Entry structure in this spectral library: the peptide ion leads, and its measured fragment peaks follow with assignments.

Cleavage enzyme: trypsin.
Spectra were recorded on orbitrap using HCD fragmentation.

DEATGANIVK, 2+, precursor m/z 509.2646
773.4463 , 22 y8
755.4357 , 3 y8-H2O
702.4104 , 27 y7
601.3665 , 25 y6
528.2745 , 3
500.2794 , 3
483.2564 , 3
475.1697 , 40
457.2370 , 10
457.1588 , 15
447.1743 , 22
439.2310 , 3
438.2246 , 3
430.1466 , 4
429.1676 , 7
359.2652 , 4 y3
356.1913 , 3 internal-GANI
344.1564 , 10 internal-TGAN
328.1973 , 4
316.1134 , 9 b3
306.0428 , 24
305.1097 , 4
262.0559 , 3
246.1810 , 15 y2
245.0761 , 82 b2
243.1075 , 11 internal-GAN
228.1325 , 3 internal-NI
227.0450 , 5
220.1541 , 4
217.0812 , 100 a2
215.1386 , 4
211.0089 , 20
210.0250 , 20
199.0710 , 19
185.0556 , 3
181.0605 , 31
179.0363 , 32
178.0527 , 26
175.1185 , 5
173.0914 , 4 internal-AT
160.0420 , 4
157.0602 , 9
147.1124 , 21 y1
145.0971 , 5 internal-AT-CO
144.0470 , 3
136.0754 , 14
130.0860 , 13 y1-NH3
129.1019 , 24 y1-H2O
129.0653 , 3 internal-GA
120.0807 , 4
116.0706 , 2
102.0550 , 18 immonium E
Est. probability: 99%

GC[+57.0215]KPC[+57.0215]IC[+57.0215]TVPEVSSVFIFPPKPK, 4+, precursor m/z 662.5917
1474.8007 , 3
1346.7574 , 6
1345.7838 , 12 y12
1246.7236 , 18 y11
1159.6777 , 5 y10
1076.4468 , 7
1073.6565 , 3
1072.6388 , 6
977.3895 , 8 b8
973.5835 , 28 y8
960.3693 , 8 b8-NH3
959.3724 , 7
859.4285 , 7
841.4266 , 3
826.5121 , 12 y7
786.4451 , 27 y14²⁺
746.3694 , 13
728.3577 , 6
717.3138 , 3
716.3231 , 9 b6
713.4324 , 31 y6
614.2407 , 6
603.2329 , 8 b5
599.3060 , 11 internal-PEVSSV
581.2930 , 13
566.3641 , 100 y5
531.2051 , 5 internal-PC[+57.0215]IC[+57.0215]
500.2328 , 7 internal-PEVSS
482.2266 , 10
469.3110 , 16 y4
464.2093 , 3
413.2039 , 11 internal-PEVS
395.1908 , 8
371.1737 , 8 internal-PC[+57.0215]I
344.6667 , 13
326.1708 , 33 internal-VPE
323.2068 , 50 internal-PPK
302.1219 , 5 b5²⁺
298.1759 , 3 internal-TVP
283.6861 , 7 y5²⁺
262.0853 , 7 internal-C[+57.0215]T
261.1586 , 6 internal-FI
258.0911 , 12 internal-PC[+57.0215]
256.1290 , 8
245.1281 , 8 internal-FP
244.1647 , 33 y2
244.0745 , 6 internal-C[+57.0215]T-H2O
233.1640 , 8 internal-FI-CO
227.1019 , 80 internal-PE
226.1542 , 22 y2-H2O
218.0585 , 9 b2
217.1325 , 3 internal-FP-CO
201.1232 , 8 internal-TV
201.0328 , 3
199.1071 , 32 internal-PE-CO
173.1279 , 19 internal-TV-CO
171.0764 , 6
159.1127 , 9
153.0656 , 11
147.1124 , 3 y1
133.0425 , 20 immonium C(cam)
129.1020 , 47 y1-H2O
120.0806 , 67 immonium F
101.0710 , 3
Est. probability: 99%

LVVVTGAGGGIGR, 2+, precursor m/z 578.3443
943.5340 , 39 y11
844.4638 , 45 y10
745.3962 , 70 y9
644.3485 , 40 y8
587.3218 , 12 y7
560.8034 , 4
516.2873 , 17 y6
356.0699 , 4
312.2277 , 35 b3
300.1902 , 4 internal-VVT
267.2065 , 4
213.1595 , 100 b2
201.1231 , 7 internal-VT
199.1438 , 12 internal-VV
185.1645 , 83 a2
175.1185 , 3 y1
171.1492 , 19 internal-VV-CO
159.1130 , 5
136.0754 , 5
129.1022 , 43
120.0810 , 11
110.0714 , 5
Est. probability: 85%